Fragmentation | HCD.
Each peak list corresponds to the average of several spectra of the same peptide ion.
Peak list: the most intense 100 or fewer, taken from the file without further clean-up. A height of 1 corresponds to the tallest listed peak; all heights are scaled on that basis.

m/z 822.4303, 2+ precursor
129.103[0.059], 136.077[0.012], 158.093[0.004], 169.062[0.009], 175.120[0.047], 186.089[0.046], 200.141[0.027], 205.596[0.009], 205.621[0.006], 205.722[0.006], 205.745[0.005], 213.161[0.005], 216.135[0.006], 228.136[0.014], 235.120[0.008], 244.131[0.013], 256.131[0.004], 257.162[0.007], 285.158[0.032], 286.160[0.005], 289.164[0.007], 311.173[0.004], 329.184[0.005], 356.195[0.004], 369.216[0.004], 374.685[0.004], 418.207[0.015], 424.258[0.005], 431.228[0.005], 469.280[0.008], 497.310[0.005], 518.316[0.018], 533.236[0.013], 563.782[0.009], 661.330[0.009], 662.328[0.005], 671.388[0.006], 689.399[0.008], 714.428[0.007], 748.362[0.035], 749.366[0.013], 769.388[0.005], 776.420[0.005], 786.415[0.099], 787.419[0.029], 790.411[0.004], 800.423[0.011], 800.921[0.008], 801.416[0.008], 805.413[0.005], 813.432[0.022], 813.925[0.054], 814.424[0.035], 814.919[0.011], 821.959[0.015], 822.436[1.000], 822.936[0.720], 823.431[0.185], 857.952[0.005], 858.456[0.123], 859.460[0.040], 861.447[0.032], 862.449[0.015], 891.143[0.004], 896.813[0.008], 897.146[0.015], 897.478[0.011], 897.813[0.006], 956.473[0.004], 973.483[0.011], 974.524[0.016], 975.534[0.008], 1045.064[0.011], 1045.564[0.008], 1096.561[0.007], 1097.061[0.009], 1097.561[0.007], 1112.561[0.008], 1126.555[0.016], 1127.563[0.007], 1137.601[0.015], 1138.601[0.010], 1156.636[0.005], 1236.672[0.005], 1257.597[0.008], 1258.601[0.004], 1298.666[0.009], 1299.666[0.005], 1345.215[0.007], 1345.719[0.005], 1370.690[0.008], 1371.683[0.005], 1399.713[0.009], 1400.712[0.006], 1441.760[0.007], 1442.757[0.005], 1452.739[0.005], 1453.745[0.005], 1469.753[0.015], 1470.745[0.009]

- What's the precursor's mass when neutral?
  It comes to 1642.846 Da, via (m/z − 1.00728) × 2.

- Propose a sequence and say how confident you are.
  NLTSVRDPNEMLVR
How sure: very high

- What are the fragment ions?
  m/z 158.093: y1-NH3
m/z 175.120: y1
m/z 200.141: a2
m/z 213.161: LV internal
m/z 228.136: b2
m/z 257.162: y2-NH3
m/z 311.173: b3-H2O
m/z 329.184: b3
m/z 518.316: y4
m/z 563.782: b10 2+
m/z 671.388: b6
m/z 769.388: b7-NH3
m/z 786.415: b7
m/z 787.419: b7 iso1
m/z 813.432: prec-H2O 2+
m/z 813.925: prec-NH3 2+
m/z 814.424: prec-NH3 2+ iso1
m/z 814.919: prec-NH3 2+ iso2
m/z 822.436: prec 2+
m/z 822.936: prec 2+ iso1
m/z 823.431: prec 2+ iso2
m/z 858.456: y7
m/z 859.460: y7 iso1
m/z 973.483: y8
m/z 1112.561: y9-NH3
m/z 1126.555: b10
m/z 1127.563: b10 iso1
m/z 1257.597: b11
m/z 1258.601: b11 iso1
m/z 1298.666: y11-NH3
m/z 1299.666: y11-NH3 iso1
m/z 1370.690: b12
m/z 1371.683: b12 iso1
m/z 1399.713: y12-NH3
m/z 1400.712: y12-NH3 iso1
m/z 1441.760: a13
m/z 1442.757: a13 iso1
m/z 1469.753: b13
m/z 1470.745: b13 iso1